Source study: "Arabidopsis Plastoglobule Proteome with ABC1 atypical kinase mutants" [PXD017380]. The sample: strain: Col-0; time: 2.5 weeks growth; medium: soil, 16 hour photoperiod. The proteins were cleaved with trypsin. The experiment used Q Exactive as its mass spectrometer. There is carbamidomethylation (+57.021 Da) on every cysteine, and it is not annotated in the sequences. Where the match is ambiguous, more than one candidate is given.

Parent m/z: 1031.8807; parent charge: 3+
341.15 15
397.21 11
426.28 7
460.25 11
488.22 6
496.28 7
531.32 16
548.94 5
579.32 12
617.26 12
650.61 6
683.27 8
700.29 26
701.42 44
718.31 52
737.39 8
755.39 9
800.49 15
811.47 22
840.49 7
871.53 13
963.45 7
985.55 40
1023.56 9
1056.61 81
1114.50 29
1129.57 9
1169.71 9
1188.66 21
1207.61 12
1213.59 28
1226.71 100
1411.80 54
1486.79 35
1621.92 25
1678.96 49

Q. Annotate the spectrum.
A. y5 531.32, y7 +GL 701.42, y8 +V 800.49, y9 +A 871.53, y11 +AN 1056.61, y12 +I 1169.71, y13 +G 1226.71, y15 +GQ 1411.80, y17 +PL 1621.92, y17 2+ 811.47, y18 +G 1678.96, y25 2+ 1188.66, b3 +PEN 341.15, b4 +F 488.22, b5 +E 617.26, b6 +T 718.31, b10 1114.50, b11 +V 1213.59, b6-H2O 700.29, internal PGIEV 496.28

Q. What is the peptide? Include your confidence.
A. PENFETPGIEVTTGPLGQGIANAVGLALAEK (0.99)

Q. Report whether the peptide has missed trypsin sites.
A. No missed cleavages.